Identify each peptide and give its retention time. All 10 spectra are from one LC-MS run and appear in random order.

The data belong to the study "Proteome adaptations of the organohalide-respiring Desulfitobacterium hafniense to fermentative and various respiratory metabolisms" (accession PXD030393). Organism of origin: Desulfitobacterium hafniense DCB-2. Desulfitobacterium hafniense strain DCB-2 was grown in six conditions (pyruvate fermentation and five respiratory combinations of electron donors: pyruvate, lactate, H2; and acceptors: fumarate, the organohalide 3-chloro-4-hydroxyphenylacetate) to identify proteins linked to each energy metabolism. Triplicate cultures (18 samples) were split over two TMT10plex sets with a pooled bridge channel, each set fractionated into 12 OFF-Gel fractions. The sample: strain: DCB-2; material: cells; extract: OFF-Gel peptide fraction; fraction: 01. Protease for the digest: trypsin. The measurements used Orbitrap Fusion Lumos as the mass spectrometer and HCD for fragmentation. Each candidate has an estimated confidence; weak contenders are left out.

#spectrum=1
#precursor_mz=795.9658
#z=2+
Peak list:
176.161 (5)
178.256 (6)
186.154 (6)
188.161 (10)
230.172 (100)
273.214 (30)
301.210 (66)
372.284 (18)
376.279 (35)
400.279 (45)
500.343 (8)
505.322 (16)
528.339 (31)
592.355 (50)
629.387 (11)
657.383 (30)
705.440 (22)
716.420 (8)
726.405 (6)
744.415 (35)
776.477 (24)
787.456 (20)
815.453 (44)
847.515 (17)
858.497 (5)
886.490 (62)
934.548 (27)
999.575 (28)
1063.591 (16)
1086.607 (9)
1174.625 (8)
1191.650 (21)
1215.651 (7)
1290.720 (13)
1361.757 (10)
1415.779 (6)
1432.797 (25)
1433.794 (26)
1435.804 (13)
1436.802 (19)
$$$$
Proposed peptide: (tmt)-AVQESAAISEK(tmt)
Confidence: 99%
Fragment annotation: cleaved tag at 230.172 | a1 at 273.214 | b1 at 301.210 | a2 at 372.284 | y1 at 376.279 | b2 at 400.279 | a3 at 500.343 | y2 at 505.322 | b3 at 528.339 | y3 at 592.355 | a4 at 629.387 | b4 at 657.383 | y4 at 705.440 | a5 at 716.420 | b5-H2O at 726.405 | b5 at 744.415 | y5 at 776.477 | precursor-NH3²⁺ at 787.456 | b6 at 815.453 | y6 at 847.515 | a7 at 858.497 | b7 at 886.490 | y7 at 934.548 | b8 at 999.575 | y8 at 1063.591 | b9 at 1086.607 | y9-NH3 at 1174.625 | y9 at 1191.650 | b10 at 1215.651 | y10 at 1290.720
tR = 67.8 min

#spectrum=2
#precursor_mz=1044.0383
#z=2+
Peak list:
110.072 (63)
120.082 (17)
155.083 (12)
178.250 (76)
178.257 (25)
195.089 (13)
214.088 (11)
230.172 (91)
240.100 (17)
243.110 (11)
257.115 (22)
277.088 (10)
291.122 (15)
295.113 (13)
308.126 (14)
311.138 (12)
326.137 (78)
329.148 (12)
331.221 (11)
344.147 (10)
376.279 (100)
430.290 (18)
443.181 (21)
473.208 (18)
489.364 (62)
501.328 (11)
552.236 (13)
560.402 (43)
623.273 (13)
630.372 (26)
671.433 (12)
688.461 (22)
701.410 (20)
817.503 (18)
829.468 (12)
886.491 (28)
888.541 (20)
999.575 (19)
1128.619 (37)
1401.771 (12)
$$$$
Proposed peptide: (tmt)-TVAEAQGLEHTPSEELF
Confidence: 99%
Fragment annotation: immonium H at 110.072 | immonium F at 120.082 | cleaved tag at 230.172 | int. EAQ-H2O at 311.138 | int. EAQ at 329.148 | b1 at 331.221 | b2 at 430.290 | int. PSEE at 443.181 | b3 at 501.328 | b4 at 630.372 | b5 at 701.410 | b6 at 829.468 | b7 at 886.491 | b8 at 999.575 | b9 at 1128.619
tR = 93.2 min

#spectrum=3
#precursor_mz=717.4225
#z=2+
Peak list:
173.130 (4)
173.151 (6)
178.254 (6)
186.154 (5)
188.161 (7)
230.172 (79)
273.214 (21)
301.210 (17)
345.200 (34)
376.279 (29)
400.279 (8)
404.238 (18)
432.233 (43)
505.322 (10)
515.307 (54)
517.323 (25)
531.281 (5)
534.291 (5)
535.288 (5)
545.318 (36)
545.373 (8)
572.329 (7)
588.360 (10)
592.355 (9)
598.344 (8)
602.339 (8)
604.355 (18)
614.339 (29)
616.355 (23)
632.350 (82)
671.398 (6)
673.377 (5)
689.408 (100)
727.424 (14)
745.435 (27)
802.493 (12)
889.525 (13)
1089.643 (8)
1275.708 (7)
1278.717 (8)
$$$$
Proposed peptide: (tmt)-DSLSLPSEK(tmt)
Confidence: 99%
Fragment annotation: cleaved tag at 230.172 | b1 at 345.200 | y1 at 376.279 | a2 at 404.238 | b2 at 432.233 | y2 at 505.322 | a3 at 517.323 | b3 at 545.318 | y3 at 592.355 | a4 at 604.355 | b4-H2O at 614.339 | b4 at 632.350 | y4-H2O at 671.398 | y4 at 689.408 | b5-H2O at 727.424 | b5 at 745.435 | y5 at 802.493 | y6 at 889.525 | y8 at 1089.643
tR = 78.5 min

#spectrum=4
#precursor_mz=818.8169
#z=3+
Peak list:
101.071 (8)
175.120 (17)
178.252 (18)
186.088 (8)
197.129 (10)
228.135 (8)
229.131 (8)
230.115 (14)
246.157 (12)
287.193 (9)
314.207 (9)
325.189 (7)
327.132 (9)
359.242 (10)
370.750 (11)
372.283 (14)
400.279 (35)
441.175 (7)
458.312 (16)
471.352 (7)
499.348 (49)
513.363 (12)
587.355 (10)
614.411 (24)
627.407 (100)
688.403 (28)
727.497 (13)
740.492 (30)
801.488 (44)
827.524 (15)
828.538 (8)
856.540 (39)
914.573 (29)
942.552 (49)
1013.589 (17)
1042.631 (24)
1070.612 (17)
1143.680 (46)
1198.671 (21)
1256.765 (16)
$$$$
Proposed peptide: (tmt)-GLVQISDAGQLTQILTEVIAR
Confidence: 99%
Fragment annotation: immonium Q at 101.071 | y1 at 175.120 | int. GQ at 186.088 | int. VQ at 228.135 | y2-NH3 at 229.131 | int. TQ at 230.115 | y2 at 246.157 | b1 at 287.193 | y3 at 359.242 | a2 at 372.283 | b2 at 400.279 | y4 at 458.312 | a3 at 471.352 | b3 at 499.348 | y5 at 587.355 | b4 at 627.407 | y6 at 688.403 | b5 at 740.492 | y7 at 801.488 | b6 at 827.524 | y8 at 914.573 | b7 at 942.552 | b8 at 1013.589 | y9 at 1042.631 | b9 at 1070.612 | y10 at 1143.680 | b10 at 1198.671 | y11 at 1256.765
tR = 130.4 min

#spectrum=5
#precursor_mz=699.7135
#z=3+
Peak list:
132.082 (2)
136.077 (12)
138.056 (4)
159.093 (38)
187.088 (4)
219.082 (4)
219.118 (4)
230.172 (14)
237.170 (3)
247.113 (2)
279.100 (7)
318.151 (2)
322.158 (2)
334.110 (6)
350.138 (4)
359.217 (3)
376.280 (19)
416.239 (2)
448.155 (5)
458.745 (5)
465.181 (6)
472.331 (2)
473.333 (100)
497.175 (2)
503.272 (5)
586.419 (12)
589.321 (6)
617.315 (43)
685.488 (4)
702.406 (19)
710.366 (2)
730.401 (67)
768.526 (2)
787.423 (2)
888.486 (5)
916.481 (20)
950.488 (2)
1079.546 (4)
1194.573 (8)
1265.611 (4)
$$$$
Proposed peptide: (tmt)-EGSNIWYDAM(ox)VIPK(tmt)
Confidence: 99%
Fragment annotation: immonium Y at 136.077 | immonium W at 159.093 | int. AM(ox) at 219.082 | int. M(ox)V-CO at 219.118 | cleaved tag at 230.172 | y2²⁺ at 237.170 | int. M(ox)V at 247.113 | int. YD at 279.100 | int. AM(ox)V at 318.151 | int. DAM(ox) at 334.110 | int. YDA at 350.138 | b1 at 359.217 | y1 at 376.280 | b2 at 416.239 | int. WYD at 465.181 | y2 at 473.333 | int. YDAM(ox) at 497.175 | b3 at 503.272 | y3 at 586.419 | a4 at 589.321 | b4 at 617.315 | y4 at 685.488 | a5 at 702.406 | b5 at 730.401 | y5-CH4SO at 768.526 | a6 at 888.486 | b6 at 916.481 | b7 at 1079.546 | b8 at 1194.573 | b9 at 1265.611
tR = 101.0 min

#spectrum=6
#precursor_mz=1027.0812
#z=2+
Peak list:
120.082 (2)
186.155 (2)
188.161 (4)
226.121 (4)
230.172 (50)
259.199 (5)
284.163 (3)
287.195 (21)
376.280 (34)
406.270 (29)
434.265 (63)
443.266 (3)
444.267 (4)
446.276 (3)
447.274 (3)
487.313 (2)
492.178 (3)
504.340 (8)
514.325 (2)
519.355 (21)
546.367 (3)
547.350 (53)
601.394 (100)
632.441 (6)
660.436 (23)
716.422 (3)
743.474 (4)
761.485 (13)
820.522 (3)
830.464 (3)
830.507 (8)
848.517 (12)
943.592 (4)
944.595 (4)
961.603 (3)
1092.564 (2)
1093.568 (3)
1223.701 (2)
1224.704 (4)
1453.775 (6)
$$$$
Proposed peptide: (tmt)-GFIITSIFDNDPQK(tmt)
Confidence: 99%
Fragment annotation: immonium F at 120.082 | int. PQ at 226.121 | cleaved tag at 230.172 | a1 at 259.199 | b1 at 287.195 | y1 at 376.280 | a2 at 406.270 | b2 at 434.265 | y2-NH3 at 487.313 | int. FDND at 492.178 | y2 at 504.340 | a3 at 519.355 | b3 at 547.350 | y3 at 601.394 | a4 at 632.441 | b4 at 660.436 | y4 at 716.422 | b5-H2O at 743.474 | b5 at 761.485 | a6 at 820.522 | y5 at 830.464 | b6-H2O at 830.507 | b6 at 848.517 | b7-H2O at 943.592 | b7-H2O iso1 at 944.595 | b7 at 961.603 | y7 at 1092.564 | y7 iso1 at 1093.568 | b9 at 1223.701
tR = 117.9 min

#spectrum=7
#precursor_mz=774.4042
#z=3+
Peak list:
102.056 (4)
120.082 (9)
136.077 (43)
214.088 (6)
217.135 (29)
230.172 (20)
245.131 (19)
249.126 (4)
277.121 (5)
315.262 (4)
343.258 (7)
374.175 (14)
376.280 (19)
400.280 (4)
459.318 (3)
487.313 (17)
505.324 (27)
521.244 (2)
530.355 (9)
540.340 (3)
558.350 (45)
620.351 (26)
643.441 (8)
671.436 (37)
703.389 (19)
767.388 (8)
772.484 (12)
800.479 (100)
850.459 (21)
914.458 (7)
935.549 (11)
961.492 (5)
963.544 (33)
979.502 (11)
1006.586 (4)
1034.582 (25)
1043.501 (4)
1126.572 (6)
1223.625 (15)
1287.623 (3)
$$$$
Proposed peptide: (tmt)-IGSAIEYAPFEFM(ox)DEK(tmt)
Confidence: 99%
Fragment annotation: immonium E at 102.056 | immonium F at 120.082 | immonium Y at 136.077 | int. PF-CO at 217.135 | cleaved tag at 230.172 | int. PF at 245.131 | int. FE-CO at 249.126 | int. FE at 277.121 | a1 at 315.262 | b1 at 343.258 | int. PFE at 374.175 | y1 at 376.280 | b2 at 400.280 | a3 at 459.318 | b3 at 487.313 | y2 at 505.324 | int. PFEF at 521.244 | a4 at 530.355 | b4-H2O at 540.340 | b4 at 558.350 | y3 at 620.351 | a5 at 643.441 | b5 at 671.436 | y4-CH4SO at 703.389 | y4 at 767.388 | a6 at 772.484 | b6 at 800.479 | y5-CH4SO at 850.459 | y5 at 914.458 | a7 at 935.549 | b7 at 963.544 | y6-CH4SO at 979.502 | a8 at 1006.586 | b8 at 1034.582 | y6 at 1043.501 | y7-CH4SO at 1126.572 | y8-CH4SO at 1223.625 | y8 at 1287.623
tR = 110.6 min

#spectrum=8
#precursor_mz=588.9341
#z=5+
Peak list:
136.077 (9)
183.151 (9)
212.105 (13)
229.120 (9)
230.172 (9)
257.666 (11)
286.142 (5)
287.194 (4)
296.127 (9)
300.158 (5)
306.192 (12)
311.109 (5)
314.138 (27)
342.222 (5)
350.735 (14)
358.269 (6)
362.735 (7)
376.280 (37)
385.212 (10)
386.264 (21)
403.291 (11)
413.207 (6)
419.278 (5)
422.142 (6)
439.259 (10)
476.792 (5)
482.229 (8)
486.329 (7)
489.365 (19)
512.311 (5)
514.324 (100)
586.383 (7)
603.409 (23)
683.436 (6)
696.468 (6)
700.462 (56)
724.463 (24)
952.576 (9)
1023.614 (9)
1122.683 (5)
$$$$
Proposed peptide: (tmt)-GVQPLLDAVVEYM(ox)PAPTDVPNIK(tmt)
Confidence: 99%
Fragment annotation: immonium Y at 136.077 | int. PN at 212.105 | int. LD at 229.120 | cleaved tag at 230.172 | int. DAV at 286.142 | b1 at 287.194 | int. PTD-H2O at 296.127 | int. LDA at 300.158 | int. YM(ox) at 311.109 | int. PTD at 314.138 | y4-NH3²⁺ at 342.222 | y4²⁺ at 350.735 | a2 at 358.269 | y1 at 376.280 | int. DAVV at 385.212 | b2 at 386.264 | int. PTDV at 413.207 | int. PLLD at 439.259 | int. PAPTD at 482.229 | a3 at 486.329 | y2 at 489.365 | b3 at 514.324 | y3-NH3 at 586.383 | y3 at 603.409 | y4-NH3 at 683.436 | a5 at 696.468 | y4 at 700.462 | b5 at 724.463 | b7 at 952.576 | b8 at 1023.614 | b9 at 1122.683
tR = 119.4 min

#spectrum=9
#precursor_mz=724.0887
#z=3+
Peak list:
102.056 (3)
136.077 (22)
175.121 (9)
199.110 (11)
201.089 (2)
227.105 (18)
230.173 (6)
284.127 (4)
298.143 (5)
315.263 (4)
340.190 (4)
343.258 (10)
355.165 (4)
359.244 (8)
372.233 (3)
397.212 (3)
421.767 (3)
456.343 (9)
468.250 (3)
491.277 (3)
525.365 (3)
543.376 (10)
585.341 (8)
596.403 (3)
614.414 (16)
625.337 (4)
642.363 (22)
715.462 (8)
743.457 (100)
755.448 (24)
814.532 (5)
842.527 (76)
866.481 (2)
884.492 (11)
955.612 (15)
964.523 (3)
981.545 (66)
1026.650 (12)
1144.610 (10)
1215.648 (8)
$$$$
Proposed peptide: (tmt)-IISAEVIAYPELGPEAIR
Confidence: 99%
Fragment annotation: immonium E at 102.056 | immonium Y at 136.077 | y1 at 175.121 | int. PE-CO at 199.110 | int. AE at 201.089 | int. PE at 227.105 | cleaved tag at 230.173 | int. GPE at 284.127 | int. PEA at 298.143 | a1 at 315.263 | int. PEL at 340.190 | b1 at 343.258 | int. GPEA at 355.165 | y3 at 359.244 | int. PELG at 397.212 | b2 at 456.343 | y9²⁺ at 491.277 | b3-H2O at 525.365 | b3 at 543.376 | y5 at 585.341 | b4-H2O at 596.403 | b4 at 614.414 | y6-NH3 at 625.337 | y6 at 642.363 | a5 at 715.462 | b5 at 743.457 | y7 at 755.448 | a6 at 814.532 | b6 at 842.527 | y8-H2O at 866.481 | y8 at 884.492 | b7 at 955.612 | y9-NH3 at 964.523 | y9 at 981.545 | b8 at 1026.650 | y10 at 1144.610 | y11 at 1215.648
tR = 114.3 min

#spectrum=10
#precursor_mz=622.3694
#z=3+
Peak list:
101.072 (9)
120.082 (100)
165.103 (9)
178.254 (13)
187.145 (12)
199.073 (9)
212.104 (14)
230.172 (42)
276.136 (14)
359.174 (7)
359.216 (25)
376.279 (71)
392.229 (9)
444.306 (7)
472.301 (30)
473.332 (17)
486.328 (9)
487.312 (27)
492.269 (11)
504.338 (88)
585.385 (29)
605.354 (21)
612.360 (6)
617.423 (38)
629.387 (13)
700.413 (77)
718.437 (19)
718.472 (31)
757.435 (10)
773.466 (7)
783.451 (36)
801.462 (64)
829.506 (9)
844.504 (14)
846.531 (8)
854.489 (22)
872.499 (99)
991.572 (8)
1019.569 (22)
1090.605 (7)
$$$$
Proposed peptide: (tmt)-EILDTAFQTLQK(tmt)
Confidence: 99%
Fragment annotation: immonium Q at 101.072 | immonium F at 120.082 | cleaved tag at 230.172 | int. FQ at 276.136 | b1 at 359.216 | y1 at 376.279 | a2 at 444.306 | b2 at 472.301 | y2-H2O at 486.328 | y2-NH3 at 487.312 | y2 at 504.338 | b3 at 585.385 | y3 at 617.423 | b4 at 700.413 | y4 at 718.472 | a5 at 773.466 | b5-H2O at 783.451 | b5 at 801.462 | y5-NH3 at 829.506 | a6 at 844.504 | y5 at 846.531 | b6-H2O at 854.489 | b6 at 872.499 | a7 at 991.572 | b7 at 1019.569
tR = 110.6 min